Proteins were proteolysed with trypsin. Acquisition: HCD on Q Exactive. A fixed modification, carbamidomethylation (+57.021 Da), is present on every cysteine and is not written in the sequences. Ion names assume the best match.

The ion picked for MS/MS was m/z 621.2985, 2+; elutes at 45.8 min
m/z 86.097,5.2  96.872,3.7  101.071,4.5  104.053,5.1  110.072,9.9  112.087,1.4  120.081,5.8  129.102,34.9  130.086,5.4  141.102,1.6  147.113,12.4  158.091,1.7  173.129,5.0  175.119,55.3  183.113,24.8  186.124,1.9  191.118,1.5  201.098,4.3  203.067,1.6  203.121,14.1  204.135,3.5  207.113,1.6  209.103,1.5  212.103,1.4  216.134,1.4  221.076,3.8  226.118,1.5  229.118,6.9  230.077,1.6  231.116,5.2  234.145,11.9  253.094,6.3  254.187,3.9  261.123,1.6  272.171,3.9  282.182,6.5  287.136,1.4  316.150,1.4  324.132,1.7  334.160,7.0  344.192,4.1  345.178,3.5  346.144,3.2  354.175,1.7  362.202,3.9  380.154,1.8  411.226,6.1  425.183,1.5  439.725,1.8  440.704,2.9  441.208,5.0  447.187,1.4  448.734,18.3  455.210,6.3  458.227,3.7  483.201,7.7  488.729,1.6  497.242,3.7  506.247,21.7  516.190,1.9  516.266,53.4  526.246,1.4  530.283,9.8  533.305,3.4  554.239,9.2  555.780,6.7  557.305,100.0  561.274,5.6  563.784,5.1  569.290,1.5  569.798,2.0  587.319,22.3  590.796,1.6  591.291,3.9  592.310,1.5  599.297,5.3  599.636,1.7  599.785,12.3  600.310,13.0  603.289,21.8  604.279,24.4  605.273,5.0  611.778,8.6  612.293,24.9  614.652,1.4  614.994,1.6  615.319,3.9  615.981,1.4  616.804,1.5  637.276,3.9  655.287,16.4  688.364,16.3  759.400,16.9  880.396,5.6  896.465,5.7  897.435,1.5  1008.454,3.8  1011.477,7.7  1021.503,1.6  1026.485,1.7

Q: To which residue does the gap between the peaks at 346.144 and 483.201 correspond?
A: The two peaks differ by 137.057; this matches histidine (H), residue mass 137.059.

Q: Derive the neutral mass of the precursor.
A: 1240.582 Da, calculated as (m/z − 1.00728) × 2.

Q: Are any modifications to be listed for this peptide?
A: The answer is no.

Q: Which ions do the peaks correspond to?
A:
m/z 147.113: y1
m/z 234.145: y2
m/z 362.202: y3
m/z 587.319: y5
m/z 688.364: y6
m/z 759.400: y7
m/z 896.465: y8
m/z 448.734: y8++
m/z 1011.477: y9
m/z 506.247: y9++
m/z 555.780: y10++
m/z 231.116: b2
m/z 346.144: b3
m/z 483.201: b4
m/z 554.239: b5
m/z 655.287: b6
m/z 880.396: b8
m/z 440.704: b8++
m/z 1008.454: b9
m/z 129.102: y1-H2O
m/z 130.086: y1-NH3
m/z 216.134: y2-H2O
m/z 344.192: y3-H2O
m/z 345.178: y3-NH3
m/z 439.725: y8-H2O++
m/z 497.242: y9-H2O++
m/z 637.276: b6-H2O
m/z 203.121: a2
m/z 455.210: a4
m/z 526.246: a5
m/z 612.293: p-H2O++
m/z 324.132: internal DHA
m/z 354.175: internal PQQ
m/z 441.208: internal PQQS
m/z 101.071: Imm-Q
m/z 104.053: Imm-M
m/z 110.072: Imm-H

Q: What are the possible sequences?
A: MVDHATPQQSK
Match confidence: very likely, 90%

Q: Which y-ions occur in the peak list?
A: y1, y2, y3, y5, y6, y7, y8, y9 and y10.